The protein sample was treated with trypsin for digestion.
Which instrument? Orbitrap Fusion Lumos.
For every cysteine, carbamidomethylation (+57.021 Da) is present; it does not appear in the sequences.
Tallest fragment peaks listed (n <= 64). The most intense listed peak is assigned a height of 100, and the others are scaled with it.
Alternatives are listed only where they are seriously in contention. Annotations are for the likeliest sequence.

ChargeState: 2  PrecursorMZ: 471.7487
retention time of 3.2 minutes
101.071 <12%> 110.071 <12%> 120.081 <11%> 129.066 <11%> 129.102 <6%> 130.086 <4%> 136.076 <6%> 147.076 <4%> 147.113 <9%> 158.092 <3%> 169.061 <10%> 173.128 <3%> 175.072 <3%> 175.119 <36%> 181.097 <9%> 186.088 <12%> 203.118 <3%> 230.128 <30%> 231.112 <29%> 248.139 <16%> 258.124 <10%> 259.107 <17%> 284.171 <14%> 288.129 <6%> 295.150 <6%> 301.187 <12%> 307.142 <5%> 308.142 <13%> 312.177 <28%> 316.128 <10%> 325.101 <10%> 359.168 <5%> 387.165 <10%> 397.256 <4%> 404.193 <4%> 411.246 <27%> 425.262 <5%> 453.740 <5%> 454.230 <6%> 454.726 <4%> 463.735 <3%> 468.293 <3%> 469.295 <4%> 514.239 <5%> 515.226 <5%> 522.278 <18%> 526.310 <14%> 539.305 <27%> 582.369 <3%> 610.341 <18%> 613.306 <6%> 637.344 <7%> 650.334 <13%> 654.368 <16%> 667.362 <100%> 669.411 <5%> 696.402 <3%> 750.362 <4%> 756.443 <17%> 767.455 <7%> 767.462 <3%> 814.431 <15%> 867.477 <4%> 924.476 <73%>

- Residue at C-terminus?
  Arginine, written R.

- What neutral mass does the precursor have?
  941.483 Da = 2 × (m/z − 1.00728).

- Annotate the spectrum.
  175.119: y1 +R | 312.177: y2 +H | 411.246: y3 +V | 539.305: y4 +Q | 610.341: y5 +A | 667.362: y6 +G | 814.431: y7 +F | 404.193: b4 | 158.092: y1-17 | 295.150: y2-17 | 522.278: y4-17 | 650.334: y6-17 | 258.124: b2-18 | 259.107: b2-17 | 316.128: b3-17 | 387.165: b4-17 | 514.239: b5-18 | 515.226: b5-17 | 613.306: b6-18 | 750.362: b7-18 | 101.071: a1 | 248.139: a2 | 129.066: internal GA | 110.071: immonium H | 120.081: immonium F

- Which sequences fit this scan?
  1) QFGAQVHR | 99%

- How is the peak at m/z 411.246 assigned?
  The peak at m/z 411.246 is the ion y3, which here means the last 3 residues (VHR), charge 1+.

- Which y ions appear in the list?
  y1, y2, y3, y4, y5, y6 and y7.